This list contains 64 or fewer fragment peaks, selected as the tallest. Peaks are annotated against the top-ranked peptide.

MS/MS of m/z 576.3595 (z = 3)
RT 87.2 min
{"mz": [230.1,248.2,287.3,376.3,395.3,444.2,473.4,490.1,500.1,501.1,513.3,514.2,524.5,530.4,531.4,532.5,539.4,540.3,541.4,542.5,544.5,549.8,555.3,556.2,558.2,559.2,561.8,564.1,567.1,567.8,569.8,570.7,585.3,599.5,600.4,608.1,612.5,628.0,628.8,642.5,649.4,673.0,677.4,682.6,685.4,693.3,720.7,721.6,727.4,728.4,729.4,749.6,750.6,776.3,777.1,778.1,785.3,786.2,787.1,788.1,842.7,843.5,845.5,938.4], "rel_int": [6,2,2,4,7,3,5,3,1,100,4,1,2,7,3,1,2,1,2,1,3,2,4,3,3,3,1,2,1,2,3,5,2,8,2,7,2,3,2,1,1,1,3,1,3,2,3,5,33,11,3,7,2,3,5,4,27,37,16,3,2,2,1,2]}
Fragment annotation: y1+ = 376.3 | y2+ = 473.4 | y5++ = 501.1 | b3+ = 513.3 | b3+ isotope = 514.2 | y3+ = 530.4 | y3+ isotope = 531.4 | y7++ = 608.1 | b8++ = 628.0 | b5+ = 727.4 | b5+ isotope = 728.4
Assignment: [+229.1629]-GPEVDIK[+229.1629]GPK[+229.1629]
ID confidence: favoured
Other candidates: [+229.1629]-APDVDIK[+229.1629]GPK[+229.1629] [outside chance]
Observed mass: 1726.057 Da

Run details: Sampled organism(s): Homo sapiens. Peptides were generated by digestion with trypsin. Fragmentation was carried out by CID, with Orbitrap Fusion as the instrument. Fragments were measured at unit resolution, so match them within 0.5 m/z.